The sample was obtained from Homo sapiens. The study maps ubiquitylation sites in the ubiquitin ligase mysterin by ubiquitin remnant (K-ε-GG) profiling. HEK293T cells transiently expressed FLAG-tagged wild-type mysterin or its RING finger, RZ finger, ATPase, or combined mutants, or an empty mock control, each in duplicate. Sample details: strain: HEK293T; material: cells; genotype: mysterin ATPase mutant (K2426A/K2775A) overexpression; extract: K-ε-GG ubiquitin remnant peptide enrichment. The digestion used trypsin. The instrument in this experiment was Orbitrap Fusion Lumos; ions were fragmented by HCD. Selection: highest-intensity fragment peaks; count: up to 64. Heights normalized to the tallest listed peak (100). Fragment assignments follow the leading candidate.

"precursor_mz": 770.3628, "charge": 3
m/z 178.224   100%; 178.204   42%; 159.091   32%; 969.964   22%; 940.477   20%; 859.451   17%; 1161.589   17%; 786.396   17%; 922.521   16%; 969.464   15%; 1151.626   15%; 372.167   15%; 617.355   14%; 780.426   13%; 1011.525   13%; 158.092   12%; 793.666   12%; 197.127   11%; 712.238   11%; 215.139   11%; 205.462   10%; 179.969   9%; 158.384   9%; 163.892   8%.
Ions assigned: 158.092 (a2) | 159.091 (imm. W) | 372.167 (b3) | 617.355 (y7) | 780.426 (y8) | 969.464 (y18++) | 969.964 (y18++ isotope)
Likeliest peptide: NAWADNANAC[Carbamidomethyl]AK[GG]QYAGTGALK (prob. 0.60)